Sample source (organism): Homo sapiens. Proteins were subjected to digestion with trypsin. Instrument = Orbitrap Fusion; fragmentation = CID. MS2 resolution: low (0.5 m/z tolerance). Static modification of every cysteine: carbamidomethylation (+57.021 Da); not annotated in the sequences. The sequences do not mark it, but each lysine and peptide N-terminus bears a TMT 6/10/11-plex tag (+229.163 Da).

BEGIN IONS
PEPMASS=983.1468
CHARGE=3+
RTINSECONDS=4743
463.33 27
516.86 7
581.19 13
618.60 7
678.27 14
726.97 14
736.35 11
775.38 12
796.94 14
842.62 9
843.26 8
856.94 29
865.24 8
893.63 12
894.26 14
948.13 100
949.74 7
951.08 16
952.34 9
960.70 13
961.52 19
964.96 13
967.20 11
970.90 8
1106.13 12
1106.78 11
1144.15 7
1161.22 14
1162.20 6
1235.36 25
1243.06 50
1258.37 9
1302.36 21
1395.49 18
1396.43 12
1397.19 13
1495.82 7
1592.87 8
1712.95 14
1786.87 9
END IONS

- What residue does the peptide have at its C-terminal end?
  Lysine (K).

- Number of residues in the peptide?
  22 amino acid residues.

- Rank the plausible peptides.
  {"DSSGNWREPPPPYPCIETGDSK": "confident"}

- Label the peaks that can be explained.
  - 463.33: y2
- 516.86: b7(2+)
- 581.19: b8(2+)
- 618.60: y9(2+)
- 678.27: b10(2+)
- 726.97: b11(2+)
- 736.35: y5
- 775.38: b12(2+)
- 796.94: y12(2+)
- 856.94: b13(2+)
- 865.24: y6
- 894.26: y14(2+)
- 961.52: y7-NH3
- 1106.78: b17(2+)
- 1235.36: y9
- 1243.06: b20(2+)
- 1258.37: b9 or y20(2+)
- 1302.36: y21(2+)
- 1495.82: y11
- 1592.87: y12
- 1712.95: b13
- 1786.87: y14

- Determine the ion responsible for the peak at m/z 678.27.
  The signal at m/z 678.27 is annotated b10(2+): the first 10 residues (DSSGNWREPP), charge 2+.

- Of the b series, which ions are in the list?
  b7, b8, b10, b11, b12, b13, b17 and b20.

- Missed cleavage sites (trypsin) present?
  1; cleavage was missed after R7.

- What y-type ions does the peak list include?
  y2, y5, y6, y9, y11, y12, y14 and y21.